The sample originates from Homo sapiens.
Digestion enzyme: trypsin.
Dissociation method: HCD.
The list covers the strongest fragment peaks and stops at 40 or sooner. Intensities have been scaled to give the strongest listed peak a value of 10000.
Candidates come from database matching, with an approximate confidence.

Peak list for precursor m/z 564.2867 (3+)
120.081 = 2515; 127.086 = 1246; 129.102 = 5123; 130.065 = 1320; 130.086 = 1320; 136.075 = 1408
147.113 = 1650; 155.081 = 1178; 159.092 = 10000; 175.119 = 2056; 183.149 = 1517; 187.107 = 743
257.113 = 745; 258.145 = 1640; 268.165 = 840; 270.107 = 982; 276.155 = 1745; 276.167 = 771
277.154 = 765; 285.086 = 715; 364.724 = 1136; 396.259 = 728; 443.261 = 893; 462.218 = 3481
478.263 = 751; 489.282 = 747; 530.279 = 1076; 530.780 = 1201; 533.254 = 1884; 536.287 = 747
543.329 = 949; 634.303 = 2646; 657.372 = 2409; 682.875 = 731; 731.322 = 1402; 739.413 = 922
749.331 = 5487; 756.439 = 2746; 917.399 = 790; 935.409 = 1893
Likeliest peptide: GPIKFNVWDTAGQ(deam)EK [99%]
Mods: deamidation on Q13
Formula: C77H115N19O24
Matched intensity: 75%
Backbone bonds with an ion: 12 of 14
Order taken from the database: G1-P2, G12-Q13
Peak annotations: 147.113 -> y1; 276.155 -> y2; 462.218 -> y4; 533.254 -> y5; 634.303 -> y6; 749.331 -> y7; 935.409 -> y8; 155.081 -> b2; 268.165 -> b3; 396.259 -> b4; 543.329 -> b5; 657.372 -> b6; 756.439 -> b7; 129.102 -> y1-H2O; 130.086 -> y1-NH3; 258.145 -> y2-H2O; 731.322 -> y7-H2O; 917.399 -> y8-H2O; 739.413 -> b7-NH3; 127.086 -> a2; 489.282 -> internal-KFNV; 120.081 -> Imm-F; 159.092 -> Imm-W